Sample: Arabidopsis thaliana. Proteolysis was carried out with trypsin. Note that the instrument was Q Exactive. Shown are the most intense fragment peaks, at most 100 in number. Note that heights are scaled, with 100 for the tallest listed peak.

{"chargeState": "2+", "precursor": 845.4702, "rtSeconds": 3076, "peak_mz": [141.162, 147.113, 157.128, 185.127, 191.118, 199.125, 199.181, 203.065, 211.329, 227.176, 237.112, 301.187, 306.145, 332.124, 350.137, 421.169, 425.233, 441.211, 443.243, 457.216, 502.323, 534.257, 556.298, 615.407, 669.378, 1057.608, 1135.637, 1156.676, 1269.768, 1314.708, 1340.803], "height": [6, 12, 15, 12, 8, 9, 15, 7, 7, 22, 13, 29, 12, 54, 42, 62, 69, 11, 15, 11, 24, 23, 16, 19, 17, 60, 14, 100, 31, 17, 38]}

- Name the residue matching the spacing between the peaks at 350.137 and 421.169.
  For a gap of 71.032, the match is alanine (A), with residue mass 71.037.

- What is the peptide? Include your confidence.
  DSFALVDDVLLLLEK
ID confidence: confident

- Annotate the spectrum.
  {"147.113": "y1", "185.127": "internal AL", "199.181": "internal LL-CO", "203.065": "b2", "227.176": "internal LL", "306.145": "internal SFA", "332.124": "b3-H2O", "350.137": "b3", "421.169": "b4", "502.323": "y4", "534.257": "b5", "615.407": "y5", "1057.608": "y9", "1156.676": "y10", "1269.768": "y11", "1340.803": "y12"}

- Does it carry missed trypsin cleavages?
  No missed sites.

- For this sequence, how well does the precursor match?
  m/z (calc) = 845.4691; error = +1.3 ppm.

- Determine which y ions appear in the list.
  y1, y4, y5, y9, y10, y11 and y12.

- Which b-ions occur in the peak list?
  b2, b3, b4 and b5.